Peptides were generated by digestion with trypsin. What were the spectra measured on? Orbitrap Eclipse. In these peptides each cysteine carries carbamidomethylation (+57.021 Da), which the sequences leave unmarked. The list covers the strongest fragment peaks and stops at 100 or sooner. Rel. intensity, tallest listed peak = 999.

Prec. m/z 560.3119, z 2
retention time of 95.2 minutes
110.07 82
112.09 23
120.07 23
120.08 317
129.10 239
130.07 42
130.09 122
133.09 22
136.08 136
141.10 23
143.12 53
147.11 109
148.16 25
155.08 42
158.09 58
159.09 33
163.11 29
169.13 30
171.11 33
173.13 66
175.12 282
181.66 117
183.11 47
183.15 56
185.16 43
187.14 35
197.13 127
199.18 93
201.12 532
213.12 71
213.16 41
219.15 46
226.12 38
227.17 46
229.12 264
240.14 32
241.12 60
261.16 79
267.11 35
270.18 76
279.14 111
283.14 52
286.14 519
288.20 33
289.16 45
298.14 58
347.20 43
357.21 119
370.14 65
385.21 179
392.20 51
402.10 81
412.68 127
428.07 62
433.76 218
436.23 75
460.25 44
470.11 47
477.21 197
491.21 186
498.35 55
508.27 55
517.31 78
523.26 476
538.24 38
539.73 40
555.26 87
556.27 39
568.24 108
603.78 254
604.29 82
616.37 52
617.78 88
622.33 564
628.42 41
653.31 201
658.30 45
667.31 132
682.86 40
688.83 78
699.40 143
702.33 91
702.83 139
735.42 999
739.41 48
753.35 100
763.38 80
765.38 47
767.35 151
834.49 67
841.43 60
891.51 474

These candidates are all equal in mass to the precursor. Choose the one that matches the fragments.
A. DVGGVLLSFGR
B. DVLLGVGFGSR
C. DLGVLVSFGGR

Answer: C
A count of matched b and y ions gives 1 for A, 3 for B and 11 for C.

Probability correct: 0.99
Fragment matches:
735.42 → y7
622.33 → y6
201.12 → a2
286.14 → b3
523.26 → y5
891.51 → y9
120.08 → immonium F
175.12 → y1
229.12 → b2
385.21 → b4
357.21 → a4
270.18 → LGV internal
436.23 → y4
834.49 → y8
158.09 → y1-NH3
143.12 → LG-CO internal
289.16 → y3
185.16 → VL-CO internal
213.16 → VL internal
171.11 → LG internal
112.09 → immonium R-NH3